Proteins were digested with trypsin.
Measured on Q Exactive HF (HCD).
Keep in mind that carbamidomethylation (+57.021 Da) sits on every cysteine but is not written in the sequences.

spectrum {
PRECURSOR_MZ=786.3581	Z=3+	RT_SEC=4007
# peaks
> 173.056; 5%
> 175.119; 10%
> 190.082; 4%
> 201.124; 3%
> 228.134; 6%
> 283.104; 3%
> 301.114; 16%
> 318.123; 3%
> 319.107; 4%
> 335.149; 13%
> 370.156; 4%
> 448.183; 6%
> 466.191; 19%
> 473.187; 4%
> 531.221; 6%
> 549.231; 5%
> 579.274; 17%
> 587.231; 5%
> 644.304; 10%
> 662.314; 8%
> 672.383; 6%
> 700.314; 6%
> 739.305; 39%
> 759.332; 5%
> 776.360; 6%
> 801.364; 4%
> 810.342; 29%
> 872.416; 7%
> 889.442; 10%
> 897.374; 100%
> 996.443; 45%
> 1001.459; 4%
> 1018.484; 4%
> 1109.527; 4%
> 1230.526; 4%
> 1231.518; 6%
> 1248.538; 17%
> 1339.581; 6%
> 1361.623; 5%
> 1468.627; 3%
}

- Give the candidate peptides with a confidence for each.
  DGQFTLNLEDDIVSACLMCR
Assignment confidence: almost certain
Other candidates: none in contention

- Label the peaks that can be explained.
  b2	173.056
y1	175.119
LN internal	228.134
b3-H2O	283.104
b3	301.114
y2-NH3	318.123
SAC internal	319.107
y2	335.149
y5++	370.156
b4	448.183
y3	466.191
LEDD internal	473.187
b5-H2O	531.221
b5	549.231
y4	579.274
b6-H2O	644.304
b6	662.314
y5	739.305
b7-NH3	759.332
b7	776.360
y6	810.342
b8-NH3	872.416
b8	889.442
y7	897.374
y8	996.443
b9-NH3	1001.459
b9	1018.484
y9	1109.527
b11-H2O	1230.526
b11-NH3	1231.518
b11	1248.538
y11	1339.581
b12	1361.623
y12	1468.627

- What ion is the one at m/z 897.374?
  It is y7 at m/z 897.374: the last 7 residues (SACLMCR), charge 1+.

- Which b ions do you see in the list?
  b2, b3, b4, b5, b6, b7, b8, b9, b11 and b12.

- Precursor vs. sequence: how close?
  The theoretical m/z is 786.3572, which gives an error of +1.2 ppm.

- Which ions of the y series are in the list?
  y1, y2, y3, y4, y5, y6, y7, y8, y9, y11 and y12.